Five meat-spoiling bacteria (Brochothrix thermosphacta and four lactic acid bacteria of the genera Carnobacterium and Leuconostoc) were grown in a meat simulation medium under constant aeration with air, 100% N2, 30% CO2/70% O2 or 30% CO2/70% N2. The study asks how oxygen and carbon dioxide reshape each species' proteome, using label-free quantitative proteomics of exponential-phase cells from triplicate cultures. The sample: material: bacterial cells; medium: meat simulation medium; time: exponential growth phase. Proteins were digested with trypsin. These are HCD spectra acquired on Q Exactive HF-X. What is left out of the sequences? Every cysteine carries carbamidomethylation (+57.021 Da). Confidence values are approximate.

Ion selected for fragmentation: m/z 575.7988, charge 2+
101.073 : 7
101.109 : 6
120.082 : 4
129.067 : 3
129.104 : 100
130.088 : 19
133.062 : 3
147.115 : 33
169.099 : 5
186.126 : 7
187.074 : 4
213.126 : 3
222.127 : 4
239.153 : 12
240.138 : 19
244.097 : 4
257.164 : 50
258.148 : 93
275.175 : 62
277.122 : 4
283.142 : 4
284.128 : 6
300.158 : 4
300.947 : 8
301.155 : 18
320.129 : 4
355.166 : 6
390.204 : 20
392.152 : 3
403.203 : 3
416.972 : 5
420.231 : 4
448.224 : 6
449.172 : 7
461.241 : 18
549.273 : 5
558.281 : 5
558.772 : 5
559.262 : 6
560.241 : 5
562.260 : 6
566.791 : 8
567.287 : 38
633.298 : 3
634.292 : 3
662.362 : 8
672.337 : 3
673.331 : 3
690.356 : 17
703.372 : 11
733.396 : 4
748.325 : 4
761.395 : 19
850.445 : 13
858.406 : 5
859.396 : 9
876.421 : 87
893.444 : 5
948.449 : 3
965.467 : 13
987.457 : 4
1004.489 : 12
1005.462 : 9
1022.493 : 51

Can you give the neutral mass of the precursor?
(m/z − 1.00728) × 2 = 1149.583 Da.

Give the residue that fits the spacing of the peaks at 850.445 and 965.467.
Peak-to-peak difference 115.022; matches aspartate (D), residue mass 115.027.

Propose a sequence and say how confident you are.
  KGDFELADQK (confident)

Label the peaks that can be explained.
| m/z | ion |
|---|---|
| 129.10 | y(1)-H2O |
| 258.15 | y(2)-NH3 |
| 876.42 | b(8) |
| 275.18 | y(2) |
| 1022.49 | y(9) |
| 257.16 | y(2)-H2O |
| 567.29 | p-NH3(2+) |
| 147.12 | y(1) |
| 390.20 | y(3) |
| 761.40 | b(7) |
| 130.09 | y(1)-NH3 |
| 301.16 | b(3) |
| 461.24 | y(4) |
| 690.36 | b(6) |
| 850.45 | y(7) |
| 965.47 | y(8) |
| 1004.49 | b(9) |
| 703.37 | y(6) |
| 859.40 | b(8)-NH3 |
| 1005.46 | y(9)-NH3 |
| 662.36 | a(6) |
| 566.79 | p-H2O(2+) |
| 186.13 | b(2) |
| 449.17 | internal GDFE |
| 101.07 | Imm-Q |
| 448.22 | b(4) |
| 101.11 | a(1) |
| 559.26 | b(5)-H2O |
| 284.13 | b(3)-NH3 |
| 560.24 | b(5)-NH3 |
| 858.41 | b(8)-H2O |
| 169.10 | b(2)-NH3 |
| 283.14 | b(3)-H2O |
| 277.12 | internal FE |
| 187.07 | internal AD |
| 733.40 | a(7) |
| 987.46 | b(9)-NH3 |
| 420.23 | a(4) |
| 320.13 | internal GDF |
| 120.08 | Imm-F |
| 300.16 | internal LAD |
| 244.10 | internal DQ |
| 392.15 | internal DFE |
| 673.33 | b(6)-NH3 |
| 948.45 | y(8)-NH3 |

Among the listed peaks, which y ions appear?
y1, y2, y3, y4, y6, y7, y8 and y9.